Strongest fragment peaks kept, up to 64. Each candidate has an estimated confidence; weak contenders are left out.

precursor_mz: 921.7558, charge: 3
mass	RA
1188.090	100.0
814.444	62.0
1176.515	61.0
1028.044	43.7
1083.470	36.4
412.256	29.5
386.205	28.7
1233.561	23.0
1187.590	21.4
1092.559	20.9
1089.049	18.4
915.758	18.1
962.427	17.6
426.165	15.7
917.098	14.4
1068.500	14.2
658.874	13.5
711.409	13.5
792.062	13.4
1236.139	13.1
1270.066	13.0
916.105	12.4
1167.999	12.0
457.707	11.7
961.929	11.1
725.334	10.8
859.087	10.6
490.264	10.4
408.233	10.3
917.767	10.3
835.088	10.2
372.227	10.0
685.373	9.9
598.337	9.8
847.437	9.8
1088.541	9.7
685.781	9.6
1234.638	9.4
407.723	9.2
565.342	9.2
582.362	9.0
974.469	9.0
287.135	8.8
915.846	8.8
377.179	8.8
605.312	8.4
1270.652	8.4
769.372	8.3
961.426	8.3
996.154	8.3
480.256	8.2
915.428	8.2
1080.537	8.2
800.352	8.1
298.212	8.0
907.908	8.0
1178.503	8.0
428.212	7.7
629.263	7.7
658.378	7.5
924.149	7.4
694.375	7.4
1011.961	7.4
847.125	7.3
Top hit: ANLIWSTYLHDTDDGSC[Carbamidomethyl]PINIDSR
Reliability: very likely
Modifications: carbamidomethylation on C17 | Formula: C118H179N33O42S | Theoretical neutral mass: 2762.2606 Da | Error: -5.4 ppm | Explained intensity: 31% | Backbone bonds with an ion: 9 of 23 | Precursor neutral mass: 2762.246 Da
What each peak is: 814.44 is y7; 1176.52 is y20(2+); 1083.47 is y19(2+); 412.26 is b4; 1233.56 is y11; 915.76 is precursor-H2O(3+); 1168.00 is y20-NH3(2+); 490.26 is y4; 685.37 is b6; 598.34 is b5; 407.72 is y7(2+); 974.47 is y8; 377.18 is y3; 907.91 is y16(2+)

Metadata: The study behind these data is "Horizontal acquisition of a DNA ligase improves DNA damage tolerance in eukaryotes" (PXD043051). Organism: Adineta vaga. Sample details: material: whole animal soluble protein extract. Proteolysis was carried out with trypsin. For these measurements the instrument was timsTOF Pro.